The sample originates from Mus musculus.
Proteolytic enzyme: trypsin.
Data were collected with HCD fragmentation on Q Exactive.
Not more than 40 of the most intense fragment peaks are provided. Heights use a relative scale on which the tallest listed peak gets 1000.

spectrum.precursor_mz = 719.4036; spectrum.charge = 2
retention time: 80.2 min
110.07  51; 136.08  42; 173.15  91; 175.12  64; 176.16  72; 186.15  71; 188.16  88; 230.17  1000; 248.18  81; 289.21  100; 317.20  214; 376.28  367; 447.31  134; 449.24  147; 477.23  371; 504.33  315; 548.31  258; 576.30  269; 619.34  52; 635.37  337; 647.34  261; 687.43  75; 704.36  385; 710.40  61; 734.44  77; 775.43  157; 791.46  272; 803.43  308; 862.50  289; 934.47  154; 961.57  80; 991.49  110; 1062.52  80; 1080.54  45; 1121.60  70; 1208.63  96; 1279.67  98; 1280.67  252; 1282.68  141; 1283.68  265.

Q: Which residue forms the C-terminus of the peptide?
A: Residue: lysine (K).

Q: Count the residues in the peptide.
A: It has 10 residues.

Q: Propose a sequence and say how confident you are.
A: [TMT6plex]-SC[Carbamidomethyl]VAGVMGAK[TMT6plex]
Conf.: high

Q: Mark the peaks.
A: [(230.17, "intact tag"), (704.36, "b(5)"), (477.23, "b(2)"), (376.28, "y(1)"), (635.37, "y(4)"), (504.33, "y(3)"), (803.43, "b(6)"), (862.50, "y(7)"), (791.46, "y(6)"), (576.30, "b(3)"), (647.34, "b(4)"), (548.31, "a(3)"), (317.20, "b(1)"), (775.43, "a(6)"), (934.47, "b(7)"), (449.24, "a(2)"), (447.31, "y(2)"), (991.49, "b(8)"), (289.21, "a(1)"), (961.57, "y(8)"), (1062.52, "b(9)"), (734.44, "y(5)"), (1121.60, "y(9)"), (710.40, "p-H2O++"), (619.34, "a(4)")]